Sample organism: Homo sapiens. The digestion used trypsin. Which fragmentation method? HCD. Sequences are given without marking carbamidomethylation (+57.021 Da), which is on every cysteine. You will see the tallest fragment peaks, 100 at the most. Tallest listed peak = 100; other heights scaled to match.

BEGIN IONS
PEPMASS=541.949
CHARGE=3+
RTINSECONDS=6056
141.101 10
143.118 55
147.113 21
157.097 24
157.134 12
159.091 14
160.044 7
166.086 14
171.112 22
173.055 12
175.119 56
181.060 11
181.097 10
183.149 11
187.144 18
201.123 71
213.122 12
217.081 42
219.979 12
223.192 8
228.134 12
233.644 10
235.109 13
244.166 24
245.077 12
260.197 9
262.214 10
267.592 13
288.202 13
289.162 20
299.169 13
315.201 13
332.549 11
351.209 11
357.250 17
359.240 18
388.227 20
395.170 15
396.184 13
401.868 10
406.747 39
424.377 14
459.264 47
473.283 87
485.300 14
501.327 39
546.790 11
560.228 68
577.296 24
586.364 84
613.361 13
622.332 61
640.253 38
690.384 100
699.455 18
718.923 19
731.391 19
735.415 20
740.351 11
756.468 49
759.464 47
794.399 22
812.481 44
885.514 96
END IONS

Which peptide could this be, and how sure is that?
DQ[Deamidated]PPNSVEGLLNALR
Chance of being right: 98%

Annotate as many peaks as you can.
175.119: y1
288.202: y2
359.240: y3
473.283: y4
586.364: y5
699.455: y6
756.468: y7
885.514: y8
690.384: y13^2
245.077: b2
640.253: b6
217.081: a2
299.169: LNA internal
396.184: PPNS internal